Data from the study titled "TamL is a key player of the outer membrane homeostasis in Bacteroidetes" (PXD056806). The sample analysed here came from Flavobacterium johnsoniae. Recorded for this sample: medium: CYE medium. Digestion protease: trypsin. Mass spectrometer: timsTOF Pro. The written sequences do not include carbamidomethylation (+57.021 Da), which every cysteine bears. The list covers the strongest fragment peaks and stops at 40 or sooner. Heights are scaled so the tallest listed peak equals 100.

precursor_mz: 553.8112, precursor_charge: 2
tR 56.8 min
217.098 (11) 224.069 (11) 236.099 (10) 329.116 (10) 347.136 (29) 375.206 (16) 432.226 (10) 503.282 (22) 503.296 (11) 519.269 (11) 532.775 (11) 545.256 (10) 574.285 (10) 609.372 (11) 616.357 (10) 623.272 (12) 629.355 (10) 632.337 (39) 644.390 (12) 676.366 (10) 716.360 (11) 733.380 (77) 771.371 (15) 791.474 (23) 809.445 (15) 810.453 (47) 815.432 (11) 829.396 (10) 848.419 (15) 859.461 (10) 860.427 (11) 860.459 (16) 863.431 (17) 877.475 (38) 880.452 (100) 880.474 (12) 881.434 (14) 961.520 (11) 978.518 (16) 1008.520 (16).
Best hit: LLFTEQSIR
Confidence: 0.65
Alternative assignments: LLFTEQSLR (prob. 0.30)
Leucine and isoleucine cannot be told apart here.
Observed mass: 1105.608 Da
Explained peaks (first sequence): 503.296 y4 | 632.337 y5 | 716.360 y6-NH3 | 733.380 y6 | 863.431 y7-NH3 | 880.452 y7